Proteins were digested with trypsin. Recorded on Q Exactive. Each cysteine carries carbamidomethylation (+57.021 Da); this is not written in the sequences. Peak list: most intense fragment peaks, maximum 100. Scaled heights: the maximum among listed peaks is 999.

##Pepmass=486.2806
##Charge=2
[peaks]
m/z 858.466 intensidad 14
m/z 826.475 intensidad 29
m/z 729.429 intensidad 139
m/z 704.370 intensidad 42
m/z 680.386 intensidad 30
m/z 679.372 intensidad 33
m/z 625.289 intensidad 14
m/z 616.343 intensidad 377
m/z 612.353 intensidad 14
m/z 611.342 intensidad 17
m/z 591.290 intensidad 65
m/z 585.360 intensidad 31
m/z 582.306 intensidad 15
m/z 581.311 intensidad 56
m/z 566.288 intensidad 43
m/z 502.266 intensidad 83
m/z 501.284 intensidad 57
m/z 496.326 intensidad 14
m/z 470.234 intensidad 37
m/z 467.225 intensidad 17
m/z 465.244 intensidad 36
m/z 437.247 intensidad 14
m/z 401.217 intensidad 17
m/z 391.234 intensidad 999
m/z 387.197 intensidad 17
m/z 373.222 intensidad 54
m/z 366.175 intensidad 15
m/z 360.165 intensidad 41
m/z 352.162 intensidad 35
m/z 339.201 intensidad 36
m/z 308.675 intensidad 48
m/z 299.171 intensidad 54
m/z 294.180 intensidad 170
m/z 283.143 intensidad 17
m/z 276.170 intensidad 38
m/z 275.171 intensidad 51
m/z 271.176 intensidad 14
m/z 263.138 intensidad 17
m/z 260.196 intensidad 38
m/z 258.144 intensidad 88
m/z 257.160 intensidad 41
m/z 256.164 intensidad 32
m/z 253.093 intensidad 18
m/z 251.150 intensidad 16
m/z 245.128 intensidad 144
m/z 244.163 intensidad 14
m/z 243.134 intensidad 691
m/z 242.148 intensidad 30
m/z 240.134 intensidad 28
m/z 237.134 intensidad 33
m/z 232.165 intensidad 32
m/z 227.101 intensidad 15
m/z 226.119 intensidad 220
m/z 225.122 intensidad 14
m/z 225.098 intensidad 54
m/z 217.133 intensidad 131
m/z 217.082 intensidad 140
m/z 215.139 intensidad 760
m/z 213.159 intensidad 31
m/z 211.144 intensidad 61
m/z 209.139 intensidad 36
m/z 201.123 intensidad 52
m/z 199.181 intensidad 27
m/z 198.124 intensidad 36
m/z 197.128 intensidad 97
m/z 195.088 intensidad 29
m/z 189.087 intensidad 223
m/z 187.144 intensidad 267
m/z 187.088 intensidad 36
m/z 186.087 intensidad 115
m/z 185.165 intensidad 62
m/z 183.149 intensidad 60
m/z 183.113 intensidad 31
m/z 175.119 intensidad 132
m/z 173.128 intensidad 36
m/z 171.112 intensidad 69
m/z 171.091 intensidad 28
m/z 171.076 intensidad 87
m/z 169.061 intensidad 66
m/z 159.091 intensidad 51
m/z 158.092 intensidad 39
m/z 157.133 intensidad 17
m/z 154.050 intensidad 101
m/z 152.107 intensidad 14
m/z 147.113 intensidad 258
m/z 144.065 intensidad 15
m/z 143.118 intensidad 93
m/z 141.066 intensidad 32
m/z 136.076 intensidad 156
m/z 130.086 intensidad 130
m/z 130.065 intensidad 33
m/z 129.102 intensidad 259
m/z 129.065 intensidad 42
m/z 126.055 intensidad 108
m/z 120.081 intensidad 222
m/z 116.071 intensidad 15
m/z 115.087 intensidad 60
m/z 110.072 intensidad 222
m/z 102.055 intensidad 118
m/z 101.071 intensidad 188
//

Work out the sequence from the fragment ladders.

For precursor m/z 486.2806 and charge 2+: neutral mass 970.547 Da.

From the C-terminus, the y series, with water plus one proton (19.018) as its origin:
y1 147.113: +128.095 = K
y2 294.180: +147.067 = F
y3 391.234: +97.054 = P
y5 616.343: +225.109 = a gap that could be P + Q
y6 729.429: +113.086 = L/I
y7 858.466: +129.037 = E
How far from the last y ion to MH+? 113.09 = L/I

Sequence with mass gaps: LEL(225.109 Da)PFK. L stands for leucine or isoleucine, which have the same mass.

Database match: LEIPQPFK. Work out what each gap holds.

PQ weighs 225.111, for the gap of 225.109.
Its calculated mass is 970.549 Da, and the precursor gives 970.547.

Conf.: 99%
Peak identities:
101.071 Imm-Q
102.055 Imm-E
120.081 Imm-F
129.102 y1-H2O
130.086 y1-NH3
147.113 y1
183.149 int IP-CO
198.124 int PQ-CO
211.144 int IP
215.139 a2
217.133 int PF-CO
225.122 b2-H2O
226.119 int PQ
243.134 b2
245.128 int PF
276.170 y2-H2O
294.180 y2
308.675 y5^2+
339.201 int IPQ
373.222 y3-H2O
391.234 y3
501.284 y4-H2O
502.266 y4-NH3
616.343 y5
729.429 y6
858.466 y7